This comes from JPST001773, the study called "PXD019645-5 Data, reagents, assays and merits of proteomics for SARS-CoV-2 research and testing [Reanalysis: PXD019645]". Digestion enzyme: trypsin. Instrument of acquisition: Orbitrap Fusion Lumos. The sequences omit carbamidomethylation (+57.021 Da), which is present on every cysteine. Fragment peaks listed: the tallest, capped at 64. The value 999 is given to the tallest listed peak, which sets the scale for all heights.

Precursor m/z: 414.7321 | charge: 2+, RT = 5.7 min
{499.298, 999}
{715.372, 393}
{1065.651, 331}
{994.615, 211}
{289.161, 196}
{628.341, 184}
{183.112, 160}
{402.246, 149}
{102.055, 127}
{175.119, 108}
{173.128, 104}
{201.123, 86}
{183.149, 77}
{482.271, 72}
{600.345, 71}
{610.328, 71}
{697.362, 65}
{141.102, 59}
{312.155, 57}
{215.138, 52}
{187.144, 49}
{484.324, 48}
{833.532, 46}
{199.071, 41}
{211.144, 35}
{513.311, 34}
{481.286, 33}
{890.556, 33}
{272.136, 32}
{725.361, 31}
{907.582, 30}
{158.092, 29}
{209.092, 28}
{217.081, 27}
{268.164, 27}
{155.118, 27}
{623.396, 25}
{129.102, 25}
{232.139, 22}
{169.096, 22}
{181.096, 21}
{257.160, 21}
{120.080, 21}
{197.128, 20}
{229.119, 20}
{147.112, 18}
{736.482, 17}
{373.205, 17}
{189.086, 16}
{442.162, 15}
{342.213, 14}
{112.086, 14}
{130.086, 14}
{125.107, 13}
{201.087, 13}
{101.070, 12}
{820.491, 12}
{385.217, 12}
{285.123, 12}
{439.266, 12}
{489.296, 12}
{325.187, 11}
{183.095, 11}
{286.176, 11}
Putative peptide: ISEPINR
Confidence: 70%
Peak identities: E immonium = 102.055, R-NH3 immonium = 112.086, y1-NH3+ = 158.092, a2+ = 173.128, y1+ = 175.119, b2-H2O+ = 183.112, int(PI-CO) = 183.149, int(SE-CO) = 189.086, int(SE-H2O) = 199.071, b2+ = 201.123, int(PI) = 211.144, int(SE) = 217.081, y2-NH3+ = 272.136, y2+ = 289.161, b3-H2O+ = 312.155, int(PIN) = 325.187, y3-NH3+ = 385.217, y3+ = 402.246, y4-H2O+ = 481.286, y4-NH3+ = 482.271, y4+ = 499.298, y5-H2O+ = 610.328, y5+ = 628.341, y6-H2O+ = 697.362, y6+ = 715.372